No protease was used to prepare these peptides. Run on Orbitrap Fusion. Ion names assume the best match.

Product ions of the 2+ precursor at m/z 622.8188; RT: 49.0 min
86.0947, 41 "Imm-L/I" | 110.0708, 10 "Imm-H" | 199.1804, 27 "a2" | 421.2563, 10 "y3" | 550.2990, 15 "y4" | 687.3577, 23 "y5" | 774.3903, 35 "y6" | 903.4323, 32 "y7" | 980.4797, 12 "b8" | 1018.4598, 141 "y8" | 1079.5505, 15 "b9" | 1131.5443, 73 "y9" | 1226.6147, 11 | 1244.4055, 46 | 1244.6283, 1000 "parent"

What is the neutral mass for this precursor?
The calculation (m/z − 1.00728) × 2 returns 1243.623 Da.

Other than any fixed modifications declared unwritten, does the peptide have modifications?
Negative.

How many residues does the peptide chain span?
It has 10 residues.

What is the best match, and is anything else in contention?
1. ILDESHERVF (very strong)

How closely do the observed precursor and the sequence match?
The calculated m/z comes out at 622.8171, for an error of +2.7 ppm.

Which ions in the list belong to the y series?
y3, y4, y5, y6, y7, y8 and y9.

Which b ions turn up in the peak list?
b8 and b9.

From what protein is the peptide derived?
U6 snRNA-associated Sm-like protein LSm8 (LSM8, O95777), residues 37 to 46.